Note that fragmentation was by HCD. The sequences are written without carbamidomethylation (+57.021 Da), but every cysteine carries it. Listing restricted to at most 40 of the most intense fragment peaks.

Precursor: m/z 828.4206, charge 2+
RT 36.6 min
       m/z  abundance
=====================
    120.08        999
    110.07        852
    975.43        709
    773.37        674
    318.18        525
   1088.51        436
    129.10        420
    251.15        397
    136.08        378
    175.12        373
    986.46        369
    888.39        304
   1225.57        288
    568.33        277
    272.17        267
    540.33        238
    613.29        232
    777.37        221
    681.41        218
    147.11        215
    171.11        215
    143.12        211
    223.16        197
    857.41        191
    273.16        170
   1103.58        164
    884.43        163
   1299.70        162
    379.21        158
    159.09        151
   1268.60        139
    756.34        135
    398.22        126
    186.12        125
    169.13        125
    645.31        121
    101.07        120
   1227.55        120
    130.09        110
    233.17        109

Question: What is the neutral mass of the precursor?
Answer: It is 1654.827 Da, since (m/z − 1.00728) × 2 gives that value.

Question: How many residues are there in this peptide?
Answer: Number of residues: 14.

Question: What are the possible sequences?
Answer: {"GIFLHLSN[+0.9840]QHEFGR": "98%"}

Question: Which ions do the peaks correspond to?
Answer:
175.12 y1
379.21 y3
645.31 y5
773.37 y6
888.39 y7
975.43 y8
1088.51 y9
1225.57 y10
613.29 y10²⁺
171.11 b2
318.18 b3
568.33 b5
681.41 b6
756.34 y6-NH3
143.12 a2
223.16 LH-CO internal
251.15 LH internal
398.22 FLH internal
101.07 Q immonium
110.07 H immonium
120.08 F immonium

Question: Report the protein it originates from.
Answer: Multifunctional procollagen lysine hydroxylase and glycosyltransferase LH3 (PLOD3, O60568), residues 501 to 514.

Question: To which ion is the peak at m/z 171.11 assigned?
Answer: For m/z 171.11, the assignment is b2: the first 2 residues (GI), charge 1+.

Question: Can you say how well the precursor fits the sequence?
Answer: By calculation the m/z is 828.4181, which means an error of +3.1 ppm.